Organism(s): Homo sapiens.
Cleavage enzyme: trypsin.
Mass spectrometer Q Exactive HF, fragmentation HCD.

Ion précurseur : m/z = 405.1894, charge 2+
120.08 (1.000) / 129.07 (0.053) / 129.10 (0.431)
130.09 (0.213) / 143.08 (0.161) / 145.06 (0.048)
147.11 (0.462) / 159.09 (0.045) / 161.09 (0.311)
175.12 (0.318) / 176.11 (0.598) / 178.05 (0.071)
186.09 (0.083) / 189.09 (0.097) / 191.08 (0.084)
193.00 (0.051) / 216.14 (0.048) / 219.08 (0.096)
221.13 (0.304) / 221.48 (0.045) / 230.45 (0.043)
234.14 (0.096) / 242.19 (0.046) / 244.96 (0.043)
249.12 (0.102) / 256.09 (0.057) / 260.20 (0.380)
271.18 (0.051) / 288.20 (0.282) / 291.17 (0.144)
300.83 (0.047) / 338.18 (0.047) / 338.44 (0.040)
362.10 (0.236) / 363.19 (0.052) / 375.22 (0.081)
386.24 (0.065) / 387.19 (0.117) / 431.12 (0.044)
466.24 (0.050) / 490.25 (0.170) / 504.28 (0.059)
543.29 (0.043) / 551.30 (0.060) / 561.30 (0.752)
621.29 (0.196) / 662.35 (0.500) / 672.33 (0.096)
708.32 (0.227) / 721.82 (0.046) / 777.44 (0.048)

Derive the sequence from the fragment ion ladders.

The precursor at m/z 405.1894, charge 2+, has a neutral mass of 808.364 Da.

y ions in order from the C-terminus, measured from water plus a proton (19.018):
y1 147.11: +128.09 = K
y2 260.20: +113.09 = L/I
y3 375.22: +115.02 = D
y4 490.25: +115.03 = D
y5 621.29: +131.04 = M
y6 708.32: +87.03 = S
Delta (MH+ - last y): 101.05 = T

Spectrum assigned to TSMDDLK (calc. 808.364 Da). Telling L from I takes more than these masses.

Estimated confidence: confident
Peak labels:
m/z 147.11: y1 +K
m/z 260.20: y2 +L
m/z 375.22: y3 +D
m/z 490.25: y4 +D
m/z 621.29: y5 +M
m/z 708.32: y6 +S
m/z 189.09: b2 +TS
m/z 129.10: y1-H2O
m/z 130.09: y1-NH3
m/z 242.19: y2-H2O
m/z 161.09: a2
m/z 362.10: internal MDD